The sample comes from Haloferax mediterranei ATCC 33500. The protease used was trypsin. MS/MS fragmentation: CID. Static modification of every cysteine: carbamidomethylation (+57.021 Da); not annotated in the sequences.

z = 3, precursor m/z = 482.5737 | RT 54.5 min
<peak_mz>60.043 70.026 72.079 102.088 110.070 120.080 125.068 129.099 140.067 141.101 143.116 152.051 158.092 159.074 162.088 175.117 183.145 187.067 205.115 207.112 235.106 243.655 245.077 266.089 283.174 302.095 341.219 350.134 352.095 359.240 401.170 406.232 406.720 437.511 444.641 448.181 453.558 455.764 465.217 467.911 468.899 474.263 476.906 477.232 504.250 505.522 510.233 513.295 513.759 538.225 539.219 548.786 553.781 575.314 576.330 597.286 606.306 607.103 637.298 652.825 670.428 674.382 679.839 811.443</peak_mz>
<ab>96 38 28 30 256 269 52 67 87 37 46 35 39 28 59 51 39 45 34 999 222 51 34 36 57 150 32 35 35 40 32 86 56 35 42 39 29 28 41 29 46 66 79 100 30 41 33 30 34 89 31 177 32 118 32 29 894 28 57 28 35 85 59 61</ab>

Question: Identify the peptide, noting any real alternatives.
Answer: SFDADVHVTDAIR (99%)

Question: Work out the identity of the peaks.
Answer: Imm-V at 72.08; Imm-H at 110.07; Imm-F at 120.08; y1-NH3 at 158.09; y1 at 175.12; a2 at 207.11; b2 at 235.11; b3 at 350.13; y3 at 359.24; int. DADV at 401.17; y7(2+) at 406.23; y12(3+) at 453.56; y8(2+) at 455.76; y4 at 474.26; precursor-NH3(3+) at 476.91; y10(2+) at 548.79; y5 at 575.31; y11(2+) at 606.31; y6 at 674.38; y12(2+) at 679.84; y7 at 811.44